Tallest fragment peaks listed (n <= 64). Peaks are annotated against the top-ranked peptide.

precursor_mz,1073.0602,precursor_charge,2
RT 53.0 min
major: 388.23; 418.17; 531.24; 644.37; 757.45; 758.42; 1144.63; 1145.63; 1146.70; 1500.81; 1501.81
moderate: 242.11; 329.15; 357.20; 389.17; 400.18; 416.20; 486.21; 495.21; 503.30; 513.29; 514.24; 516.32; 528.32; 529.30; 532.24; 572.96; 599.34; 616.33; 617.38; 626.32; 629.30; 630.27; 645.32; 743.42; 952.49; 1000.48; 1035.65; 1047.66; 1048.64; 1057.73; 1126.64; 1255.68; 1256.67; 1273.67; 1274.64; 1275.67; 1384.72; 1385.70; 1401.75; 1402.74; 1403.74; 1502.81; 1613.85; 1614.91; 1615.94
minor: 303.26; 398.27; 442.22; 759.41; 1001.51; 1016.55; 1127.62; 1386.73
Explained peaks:
y(4): 388.23
y(5) +K: 516.32
y(6) +T: 617.38
y(10): 1047.66
y(11) +P: 1144.63
y(11)++: 572.96
y(12) +E: 1273.67
y(13) +Q(deam): 1402.74
y(14) +V: 1501.81
y(15) +I: 1614.91
b(5): 418.17
b(6) +L: 531.24
b(7) +I: 644.37
b(8) +V: 743.42
b(10) +Q(deam)E: 1001.51
b(20)++: 1000.48
y(6)-H2O: 599.34
y(11)-H2O: 1126.64
y(12)-H2O: 1255.68
y(13)-H2O: 1384.72
b(4)-H2O: 329.15
b(5)-H2O: 400.18
b(6)-H2O: 513.29
b(7)-H2O: 626.32
a(6): 503.30
a(7): 616.33
a(14): 1401.75
a(15): 1500.81
y(4) iso1: 389.17
b(6) iso1: 532.24
b(7) iso1: 645.32
y(11) iso1: 1145.63
y(13) iso1: 1403.74
y(14) iso1: 1502.81
y(15) iso1: 1615.94
Peptide: DSSGALIVQ(deam)EPPSFVTKPGSK - leaning, 65% or DSSGALIVQEPPSFVTKPGSK with an M+1 precursor - doubtful, 25%
Either deamidation, or the instrument picked a heavier isotope.
Protein: Titin (TTN, Q8WZ42)
Taxon: Homo sapiens

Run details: Taxon: Homo sapiens. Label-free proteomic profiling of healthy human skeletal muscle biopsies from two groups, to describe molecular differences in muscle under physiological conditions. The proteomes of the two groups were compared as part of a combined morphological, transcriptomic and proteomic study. Recorded for this sample: material: skeletal muscle biopsy; clinical group: healthy (no neuromuscular disorder); extract: whole tissue protein lysate, tryptic digest. The protein sample was treated with trypsin for digestion. Spectra were acquired by HCD fragmentation; the instrument was Orbitrap Fusion Lumos. Fragment tolerance: 0.5 m/z.